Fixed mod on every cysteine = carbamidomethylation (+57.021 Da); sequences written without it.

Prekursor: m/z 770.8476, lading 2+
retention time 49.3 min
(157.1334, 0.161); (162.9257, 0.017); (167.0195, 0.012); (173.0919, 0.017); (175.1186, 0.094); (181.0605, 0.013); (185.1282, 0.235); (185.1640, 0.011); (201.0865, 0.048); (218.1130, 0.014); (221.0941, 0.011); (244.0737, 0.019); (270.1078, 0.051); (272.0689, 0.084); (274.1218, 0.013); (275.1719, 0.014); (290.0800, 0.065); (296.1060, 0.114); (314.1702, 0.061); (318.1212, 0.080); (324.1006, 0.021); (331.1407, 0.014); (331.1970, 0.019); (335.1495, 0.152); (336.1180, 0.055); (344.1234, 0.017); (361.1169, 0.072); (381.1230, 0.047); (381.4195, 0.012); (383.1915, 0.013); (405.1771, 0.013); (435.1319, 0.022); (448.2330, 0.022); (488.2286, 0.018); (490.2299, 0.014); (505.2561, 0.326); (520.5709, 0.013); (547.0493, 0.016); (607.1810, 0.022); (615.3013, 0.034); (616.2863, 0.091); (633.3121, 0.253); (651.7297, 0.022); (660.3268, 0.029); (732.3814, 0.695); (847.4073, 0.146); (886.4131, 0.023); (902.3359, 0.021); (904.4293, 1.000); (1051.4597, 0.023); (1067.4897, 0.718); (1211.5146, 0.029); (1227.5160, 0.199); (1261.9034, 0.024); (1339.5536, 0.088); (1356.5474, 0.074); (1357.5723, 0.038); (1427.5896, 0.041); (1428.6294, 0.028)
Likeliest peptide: IAECYGDVQGICR (0.99)
Mods: only the fixed ones
Formula: C63H101N19O22S2
Precursor error: -0.2 ppm
Share of listed intensity explained: 87%
Cleavages seen: 12 of 12
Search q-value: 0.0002
Neutral mass: 1539.681 Da
Residues the ladder does not order: none
Fragment ions:
a2: 157.1334
internal-AE-28: 173.0919
y1: 175.1186
b2: 185.1282
internal-AE: 201.0865
internal-EC-18: 272.0689
internal-IC: 274.1218
internal-EC: 290.0800
internal-CY-28: 296.1060
b3: 314.1702
y2-17: 318.1212
internal-CY: 324.1006
internal-GIC: 331.1407
y2: 335.1495
internal-YGD: 336.1180
internal-AEC: 361.1169
internal-CYG: 381.1230
y3: 448.2330
y4-17: 488.2286
y4: 505.2561
y5-17: 616.2863
y5: 633.3121
y6: 732.3814
y7: 847.4073
y8-18: 886.4131
y8: 904.4293
y9: 1067.4897
y10: 1227.5160
y12: 1427.5896

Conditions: Recorded for this sample: organism: Carassius carassius. Proteolysis: trypsin. The mass spectrometer used for acquisition was Q Exactive.